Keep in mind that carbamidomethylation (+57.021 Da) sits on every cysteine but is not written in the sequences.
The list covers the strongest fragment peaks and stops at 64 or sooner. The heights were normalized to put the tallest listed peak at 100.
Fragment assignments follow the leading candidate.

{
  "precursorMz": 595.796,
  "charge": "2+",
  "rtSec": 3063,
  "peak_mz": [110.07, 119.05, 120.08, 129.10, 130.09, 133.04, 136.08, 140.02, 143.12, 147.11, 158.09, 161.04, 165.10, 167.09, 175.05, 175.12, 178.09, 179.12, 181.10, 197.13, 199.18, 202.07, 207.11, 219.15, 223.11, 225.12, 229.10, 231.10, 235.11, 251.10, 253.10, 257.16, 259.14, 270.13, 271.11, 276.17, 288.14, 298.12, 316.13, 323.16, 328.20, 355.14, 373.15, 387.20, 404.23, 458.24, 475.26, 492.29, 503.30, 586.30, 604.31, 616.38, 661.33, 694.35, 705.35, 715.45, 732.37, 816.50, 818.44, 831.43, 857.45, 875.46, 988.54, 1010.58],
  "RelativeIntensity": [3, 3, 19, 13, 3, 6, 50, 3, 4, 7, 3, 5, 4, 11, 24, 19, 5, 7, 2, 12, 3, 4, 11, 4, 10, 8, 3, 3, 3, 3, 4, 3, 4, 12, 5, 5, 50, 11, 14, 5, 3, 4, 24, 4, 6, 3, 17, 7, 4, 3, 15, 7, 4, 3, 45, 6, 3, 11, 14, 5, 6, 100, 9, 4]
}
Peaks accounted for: 175.12 is y1 +R; 276.17 is y2 +T; 404.23 is y3 +Q; 475.26 is y4 +A; 604.31 is y5 +E; 705.35 is y6 +T; 818.44 is y7 +L; 875.46 is y8 +G; 988.54 is y9 +L; 316.13 is b2 +[Acetyl]-CL; 373.15 is b3 +G; 158.09 is y1-NH3; 259.14 is y2-NH3; 387.20 is y3-NH3; 458.24 is y4-NH3; 586.30 is y5-H2O; 857.45 is y8-H2O; 298.12 is b2-H2O; 355.14 is b3-H2O; 175.05 is a1; 288.14 is a2; 231.10 is int. TE; 133.04 is immonium C(cam)
Best hit: [Acetyl]-CLGLTEAQTR
Chance of being right: 99%
Share of listed intensity explained: 58%
Source protein: Carbamoyl-phosphate synthase [ammonia], mitochondrial (CPS1, P31327)
Position in protein: 920-929
Taxon: Homo sapiens
Observed mass: 1189.577 Da

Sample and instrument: Organism: Homo sapiens. The sample: clinical group: histologically normal; time: adult; material: liver; extract: SDS-PAGE gel protein fractionation; method: gel fractionation, LTQ Orbitrap Elite; fraction: 03. The digest was prepared with trypsin. Precursors were fragmented using HCD.